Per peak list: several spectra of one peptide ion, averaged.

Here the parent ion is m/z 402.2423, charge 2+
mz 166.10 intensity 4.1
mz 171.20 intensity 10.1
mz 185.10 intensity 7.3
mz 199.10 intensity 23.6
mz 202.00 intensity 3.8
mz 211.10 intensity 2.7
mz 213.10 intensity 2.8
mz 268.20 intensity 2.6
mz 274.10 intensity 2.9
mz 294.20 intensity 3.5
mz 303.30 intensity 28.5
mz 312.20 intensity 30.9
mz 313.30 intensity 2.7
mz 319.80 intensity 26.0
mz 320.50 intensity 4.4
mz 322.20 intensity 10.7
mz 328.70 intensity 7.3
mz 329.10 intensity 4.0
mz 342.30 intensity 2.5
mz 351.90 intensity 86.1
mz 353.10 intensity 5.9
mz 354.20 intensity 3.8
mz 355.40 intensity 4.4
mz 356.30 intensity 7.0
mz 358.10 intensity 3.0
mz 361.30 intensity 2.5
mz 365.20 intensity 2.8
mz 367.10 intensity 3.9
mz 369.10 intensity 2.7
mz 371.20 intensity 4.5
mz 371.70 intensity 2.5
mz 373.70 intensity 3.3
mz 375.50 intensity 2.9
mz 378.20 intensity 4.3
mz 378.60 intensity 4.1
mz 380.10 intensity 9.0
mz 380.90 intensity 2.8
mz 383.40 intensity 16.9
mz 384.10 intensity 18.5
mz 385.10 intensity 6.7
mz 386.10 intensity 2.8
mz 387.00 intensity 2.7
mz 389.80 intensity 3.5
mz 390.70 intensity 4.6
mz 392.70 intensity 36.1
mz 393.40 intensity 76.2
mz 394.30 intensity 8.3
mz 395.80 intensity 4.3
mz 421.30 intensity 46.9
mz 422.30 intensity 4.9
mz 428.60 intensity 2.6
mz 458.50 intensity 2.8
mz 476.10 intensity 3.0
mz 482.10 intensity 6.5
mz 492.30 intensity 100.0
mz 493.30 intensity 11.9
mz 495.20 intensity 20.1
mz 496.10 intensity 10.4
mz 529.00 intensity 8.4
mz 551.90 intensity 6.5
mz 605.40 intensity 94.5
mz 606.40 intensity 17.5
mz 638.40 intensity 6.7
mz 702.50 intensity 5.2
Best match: TPIAVRF
Certainty: high
Share of listed intensity explained: 68%; Bonds covered: 6 of 6
Fragment assignments: 166.10: y1 +F, 322.20: y2 +R, 421.30: y3 +V, 492.30: y4 +A, 605.40: y5 +I, 303.30: y5^2, 702.50: y6 +P, 351.90: y6^2, 199.10: b2 +TP, 312.20: b3 +I, 638.40: b6 +AVR, 319.80: b6^2, 294.20: b3-18, 365.20: b4-18, 171.20: a2, 393.40: parent-18^2, 422.30: y3 iso1, 493.30: y4 iso1, 606.40: y5 iso1

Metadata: organism=Homo sapiens. Fragmentation was carried out by CID. Expect fragment mass errors of up to 0.5 m/z.